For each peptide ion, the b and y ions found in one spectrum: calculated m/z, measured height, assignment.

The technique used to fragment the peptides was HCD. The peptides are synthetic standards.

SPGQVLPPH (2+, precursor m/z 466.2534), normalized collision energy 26
156.077 269 y1
185.092 126 b2
253.130 158 y2
350.182 999 y3
370.172 195 b4
422.737 194 y8(2+)
463.266 284 y4
469.241 126 b5
562.335 89 y5
582.325 194 b6
747.415 223 y7
776.430 66 b8

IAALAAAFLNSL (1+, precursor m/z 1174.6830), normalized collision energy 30
132.102 14 y1
185.128 251 b2
219.134 37 y2
256.166 999 b3
369.250 238 b4
440.287 505 b5
511.324 876 b6
582.361 785 b7
593.329 65 y5
664.366 21 y6
729.429 550 b8
842.513 63 b9
1043.588 37 b11
1061.599 35 y11

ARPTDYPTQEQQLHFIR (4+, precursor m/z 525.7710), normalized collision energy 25
175.119 42 y1
228.146 49 b2
271.140 22 b5(2+)
286.669 37 y4(2+)
288.203 32 y2
343.211 14 y5(2+)
352.672 108 b6(2+)
400.216 20 y9(3+)
401.198 117 b7(2+)
407.240 12 y6(2+)
426.246 15 b4
433.898 5 y10(3+)
435.271 107 y3
451.722 80 b8(2+)
466.249 882 y11(3+)
471.269 42 y7(2+)
515.751 8 b9(2+)
520.604 93 y12(3+)
535.791 183 y8(2+)
541.273 999 b5
572.330 139 y4
580.273 5 b10(2+)
599.820 297 y9(2+)
644.302 14 b11(2+)
650.344 541 y10(2+)
685.414 37 y5
698.870 592 y11(2+)
704.336 890 b6
780.402 12 y12(2+)
813.473 31 y6
902.437 20 b8
941.532 27 y7
963.479 4 b16(2+)
1070.574 20 y8
1198.633 6 y9

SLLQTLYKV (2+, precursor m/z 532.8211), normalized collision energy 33
118.086 58 y1
201.123 999 b2
246.181 546 y2
312.192 26 y5(2+)
314.207 129 b3
409.245 405 y3
432.763 24 y7(2+)
442.266 28 b4
522.329 159 y4
543.314 38 b5
623.376 516 y5
656.398 18 b6
751.435 386 y6
864.519 777 y7
977.603 23 y8

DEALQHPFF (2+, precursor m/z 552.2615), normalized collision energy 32
166.086 315 y1
245.077 999 b2
313.155 64 y2
316.114 418 b3
394.708 23 y6(2+)
410.207 279 y3
429.198 45 b4
430.227 6 y7(2+)
547.266 129 y4
557.257 6 b5
675.325 110 y5
788.409 154 y6
859.446 327 y7
938.437 19 b8

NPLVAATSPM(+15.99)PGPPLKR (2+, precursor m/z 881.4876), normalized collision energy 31
175.119 204 y1
212.103 365 b2
303.214 22 y2
325.187 999 b3
424.255 621 b4
495.293 422 b5
504.787 16 y9(2+)
566.330 300 b6
598.826 20 y11(2+)
610.404 118 y5
634.345 29 y12(2+)
667.377 126 b7
669.864 147 y13(2+)
719.398 133 y14(2+)
754.409 24 b8
764.478 363 y7
775.940 115 y15(2+)
824.466 221 y16(2+)
998.498 49 b10
1008.566 754 y9
1095.598 453 y10
1196.646 551 y11
1267.683 487 y12
1338.720 935 y13
1437.788 312 y14
1550.872 26 y15
1587.856 24 b16

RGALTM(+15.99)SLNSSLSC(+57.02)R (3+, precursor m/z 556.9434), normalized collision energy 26
175.119 36 y1
323.671 34 b6(2+)
335.150 73 y2
355.169 23 y6(2+)
367.187 168 b7(2+)
398.251 82 b4
422.182 312 y3
468.732 21 y8(2+)
480.750 33 b9(2+)
499.299 144 b5
524.266 149 b10(2+)
535.266 334 y4
622.298 356 y5
646.334 268 b6
709.330 471 y6
733.366 619 b7
823.373 999 y7
846.450 205 b8
936.457 30 y8
960.493 73 b9
1023.489 35 y9